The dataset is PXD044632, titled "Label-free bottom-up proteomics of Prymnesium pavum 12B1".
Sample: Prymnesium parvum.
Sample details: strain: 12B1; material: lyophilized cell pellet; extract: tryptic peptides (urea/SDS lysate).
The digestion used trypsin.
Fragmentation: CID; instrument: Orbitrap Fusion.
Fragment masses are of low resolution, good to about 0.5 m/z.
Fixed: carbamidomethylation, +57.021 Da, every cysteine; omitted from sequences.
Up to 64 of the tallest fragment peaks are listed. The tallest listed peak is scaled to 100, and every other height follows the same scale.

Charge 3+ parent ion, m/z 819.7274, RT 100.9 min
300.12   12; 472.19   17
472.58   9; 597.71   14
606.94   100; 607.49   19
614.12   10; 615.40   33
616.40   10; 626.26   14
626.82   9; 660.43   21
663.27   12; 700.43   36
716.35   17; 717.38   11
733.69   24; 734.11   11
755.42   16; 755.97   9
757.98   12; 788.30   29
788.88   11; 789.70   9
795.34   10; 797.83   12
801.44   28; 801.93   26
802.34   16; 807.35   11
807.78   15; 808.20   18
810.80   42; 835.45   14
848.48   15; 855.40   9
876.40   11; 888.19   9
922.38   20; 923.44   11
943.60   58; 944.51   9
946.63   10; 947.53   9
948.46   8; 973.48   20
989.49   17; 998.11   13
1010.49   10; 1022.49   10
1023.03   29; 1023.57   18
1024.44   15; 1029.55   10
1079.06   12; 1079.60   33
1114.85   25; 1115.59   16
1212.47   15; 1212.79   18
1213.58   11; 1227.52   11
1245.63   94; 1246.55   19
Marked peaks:
mz,ion
660.43,y6
943.60,y9 +PGE
1115.59,y11 +AT
1212.79,y12 +P
606.94,y12 2+
755.42,y15 2+ +PSI
998.11,y19 2+
788.30,b7
1245.63,b11
757.98,b14 2+ +PAT
944.51,y9 isotope
1246.55,b11 isotope
Proposed peptide: SNCTPLDCPSIPATPGEPFVLGK
ID confidence: fairly confident
Alternative assignments: none
PTMs: only the fixed ones
Calculated monoisotopic mass: 2456.1716 Da
Error: -4.6 ppm
Matched intensity: 33%
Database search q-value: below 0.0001
Protein: Autophagy-related protein 9 (AB1Y20_001458, A0AB34KAX9)
Residues: 251-273